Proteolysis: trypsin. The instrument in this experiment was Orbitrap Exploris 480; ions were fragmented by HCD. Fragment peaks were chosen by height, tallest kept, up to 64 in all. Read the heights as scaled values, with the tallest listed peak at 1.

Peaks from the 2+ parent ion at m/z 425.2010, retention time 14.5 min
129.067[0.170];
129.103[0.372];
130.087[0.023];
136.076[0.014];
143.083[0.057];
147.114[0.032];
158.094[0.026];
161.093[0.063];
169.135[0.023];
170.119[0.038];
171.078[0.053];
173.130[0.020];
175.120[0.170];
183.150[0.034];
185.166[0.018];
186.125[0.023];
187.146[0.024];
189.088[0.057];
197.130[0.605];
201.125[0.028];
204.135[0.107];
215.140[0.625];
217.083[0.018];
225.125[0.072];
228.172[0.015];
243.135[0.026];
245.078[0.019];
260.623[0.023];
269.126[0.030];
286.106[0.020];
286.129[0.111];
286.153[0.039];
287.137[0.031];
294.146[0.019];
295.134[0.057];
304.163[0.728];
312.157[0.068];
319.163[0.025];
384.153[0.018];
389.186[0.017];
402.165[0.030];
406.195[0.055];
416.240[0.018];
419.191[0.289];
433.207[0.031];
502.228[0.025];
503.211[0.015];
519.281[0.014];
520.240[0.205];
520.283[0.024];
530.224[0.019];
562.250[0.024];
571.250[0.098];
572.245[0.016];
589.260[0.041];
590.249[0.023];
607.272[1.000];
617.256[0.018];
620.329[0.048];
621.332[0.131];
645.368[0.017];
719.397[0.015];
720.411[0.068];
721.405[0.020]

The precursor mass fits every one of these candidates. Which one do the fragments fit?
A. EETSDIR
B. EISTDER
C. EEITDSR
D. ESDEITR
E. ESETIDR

It is B, EISTDER. The number of matched b and y ions is 1 for A, 7 for B, 1 for C, 2 for D and 2 for E.

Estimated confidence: probable
Peak identities:
* 158.09 = y1-NH3
* 161.09 = int(ST-CO)
* 171.08 = int(ST-H2O)
* 173.13 = int(IS-CO)
* 175.12 = y1
* 189.09 = int(ST)
* 201.13 = int(IS)
* 215.14 = a2
* 217.08 = int(TD)
* 225.13 = b2-H2O
* 243.14 = b2
* 245.08 = int(DE)
* 260.62 = y4++
* 286.15 = y2-H2O
* 287.14 = y2-NH3
* 295.13 = y5-H2O++
* 304.16 = y2
* 312.16 = b3-H2O
* 402.17 = y3-NH3
* 419.19 = y3
* 502.23 = y4-H2O
* 503.21 = y4-NH3
* 520.24 = y4
* 589.26 = y5-H2O
* 590.25 = y5-NH3
* 607.27 = y5